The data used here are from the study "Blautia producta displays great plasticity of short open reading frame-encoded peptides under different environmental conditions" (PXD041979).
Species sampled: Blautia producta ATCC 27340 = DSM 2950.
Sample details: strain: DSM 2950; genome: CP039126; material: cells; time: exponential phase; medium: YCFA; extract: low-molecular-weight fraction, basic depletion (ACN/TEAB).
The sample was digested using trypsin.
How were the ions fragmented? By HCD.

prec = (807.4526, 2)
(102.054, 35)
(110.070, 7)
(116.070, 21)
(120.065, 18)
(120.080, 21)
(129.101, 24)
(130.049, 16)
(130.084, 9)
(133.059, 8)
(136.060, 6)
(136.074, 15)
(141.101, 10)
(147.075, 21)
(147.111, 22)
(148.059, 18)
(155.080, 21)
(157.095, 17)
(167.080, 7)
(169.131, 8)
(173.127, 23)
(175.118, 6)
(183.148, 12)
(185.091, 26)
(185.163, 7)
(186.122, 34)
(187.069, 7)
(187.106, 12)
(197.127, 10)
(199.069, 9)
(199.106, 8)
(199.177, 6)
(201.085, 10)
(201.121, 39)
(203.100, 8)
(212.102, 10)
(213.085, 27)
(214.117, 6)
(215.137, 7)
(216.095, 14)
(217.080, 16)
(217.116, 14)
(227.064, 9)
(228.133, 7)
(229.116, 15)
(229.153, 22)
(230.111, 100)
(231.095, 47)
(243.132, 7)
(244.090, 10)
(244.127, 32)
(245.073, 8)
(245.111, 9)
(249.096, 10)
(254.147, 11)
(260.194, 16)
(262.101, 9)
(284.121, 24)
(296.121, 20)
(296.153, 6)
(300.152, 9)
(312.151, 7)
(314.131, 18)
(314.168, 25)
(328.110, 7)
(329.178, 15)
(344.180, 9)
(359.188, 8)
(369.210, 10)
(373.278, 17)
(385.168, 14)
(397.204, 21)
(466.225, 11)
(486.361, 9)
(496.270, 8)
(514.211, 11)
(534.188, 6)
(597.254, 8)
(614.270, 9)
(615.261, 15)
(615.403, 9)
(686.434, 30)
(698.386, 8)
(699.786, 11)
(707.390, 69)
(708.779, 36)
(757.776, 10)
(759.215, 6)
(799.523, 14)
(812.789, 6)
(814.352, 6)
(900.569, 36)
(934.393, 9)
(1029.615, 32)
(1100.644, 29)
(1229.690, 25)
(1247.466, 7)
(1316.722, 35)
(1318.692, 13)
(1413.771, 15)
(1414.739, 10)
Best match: ISPSEAETIAEILLK - high
Modifications: none
Monoisotopic mass: 1612.8924 Da
Error: -1.1 ppm
Share of listed intensity explained: 37%
Bonds covered: 13 of 14
Protein's organism: Blautia producta
Observed mass: 1612.891 Da
Residues the ladder does not order: I1-S2
Annotated peaks:
mz,ion
102.05,imm E
129.10,y1-H2O
130.08,y1-NH3
147.11,y1
173.13,a2
201.12,b2
260.19,y2
296.12,internal PSE-H2O
314.13,internal PSE
314.17,internal IAE
344.18,internal ETI
373.28,y3
385.17,internal PSEA
486.36,y4
514.21,internal PSEAE
615.26,internal PSEAET
615.40,y5
686.43,y6
698.39,y13-H2O(2+)
707.39,y13(2+)
799.52,y7
900.57,y8
1029.62,y9
1100.64,y10
1229.69,y11
1316.72,y12
1413.77,y13